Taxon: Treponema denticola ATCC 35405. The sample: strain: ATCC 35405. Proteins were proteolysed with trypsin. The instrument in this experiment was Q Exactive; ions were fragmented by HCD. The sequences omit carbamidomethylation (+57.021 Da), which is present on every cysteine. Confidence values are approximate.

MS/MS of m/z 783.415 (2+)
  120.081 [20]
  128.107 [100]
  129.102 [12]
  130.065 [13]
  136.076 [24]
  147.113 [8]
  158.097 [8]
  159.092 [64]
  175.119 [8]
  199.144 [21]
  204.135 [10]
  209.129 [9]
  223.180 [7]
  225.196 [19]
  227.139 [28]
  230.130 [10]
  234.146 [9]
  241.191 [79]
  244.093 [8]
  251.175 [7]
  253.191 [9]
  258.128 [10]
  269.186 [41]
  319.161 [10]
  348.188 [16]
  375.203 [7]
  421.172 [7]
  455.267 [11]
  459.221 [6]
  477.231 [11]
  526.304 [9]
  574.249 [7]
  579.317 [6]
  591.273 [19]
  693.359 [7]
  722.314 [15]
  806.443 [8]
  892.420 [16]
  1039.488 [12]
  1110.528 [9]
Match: (ac)-LAYEQILNFIDGK 0.75
Measured neutral mass: 1564.815 Da
Assigned peaks:
  120.081 [20] imm. F
  128.107 [100] a1
  129.102 [12] y1-H2O
  130.065 [13] n/a
  136.076 [24] imm. Y
  147.113 [8] y1
  158.097 [8] n/a
  159.092 [64] n/a
  175.119 [8] n/a
  199.144 [21] a2
  204.135 [10] y2
  209.129 [9] b2-H2O
  223.180 [7] n/a
  225.196 [19] n/a
  227.139 [28] b2
  230.130 [10] n/a
  234.146 [9] n/a
  241.191 [79] n/a
  244.093 [8] n/a
  251.175 [7] n/a
  253.191 [9] n/a
  258.128 [10] n/a
  269.186 [41] n/a
  319.161 [10] y3
  348.188 [16] n/a
  375.203 [7] int. LNF
  421.172 [7] int. YEQ
  455.267 [11] n/a
  459.221 [6] n/a
  477.231 [11] n/a
  526.304 [9] n/a
  574.249 [7] n/a
  579.317 [6] y5
  591.273 [19] n/a
  693.359 [7] y6
  722.314 [15] n/a
  806.443 [8] y7
  892.420 [16] n/a
  1039.488 [12] n/a
  1110.528 [9] n/a